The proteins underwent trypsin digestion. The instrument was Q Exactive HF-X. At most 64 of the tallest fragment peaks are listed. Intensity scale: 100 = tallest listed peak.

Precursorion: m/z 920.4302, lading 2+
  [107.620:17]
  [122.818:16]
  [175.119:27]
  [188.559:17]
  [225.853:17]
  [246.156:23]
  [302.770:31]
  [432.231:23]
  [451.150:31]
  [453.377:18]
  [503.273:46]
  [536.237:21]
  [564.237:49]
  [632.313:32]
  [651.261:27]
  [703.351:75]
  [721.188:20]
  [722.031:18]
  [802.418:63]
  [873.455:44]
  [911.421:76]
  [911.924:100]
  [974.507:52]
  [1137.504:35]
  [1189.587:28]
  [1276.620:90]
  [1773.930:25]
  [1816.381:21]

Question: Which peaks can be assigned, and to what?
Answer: 175.119 is y1 | 246.156 is y2 | 432.231 is y3 | 503.273 is y4 | 632.313 is y5 | 703.351 is y6 | 802.418 is y7 | 873.455 is y8 | 974.507 is y9 | 1189.587 is y11 | 1276.620 is y12 | 451.150 is b4 | 564.237 is b5 | 651.261 is b6 | 1137.504 is b11 | 536.237 is a5 | 911.421 is prec-H2O 2+ | 911.924 is prec-NH3 2+

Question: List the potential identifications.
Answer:
- AVC[Methylthio]MLSNTTAVAEAWAR [99%]

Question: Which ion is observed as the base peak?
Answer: Peak m/z 911.924 -> prec-NH3 2+: the whole peptide after loss of ammonia.

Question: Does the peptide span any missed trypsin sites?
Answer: Missed cleavages: none.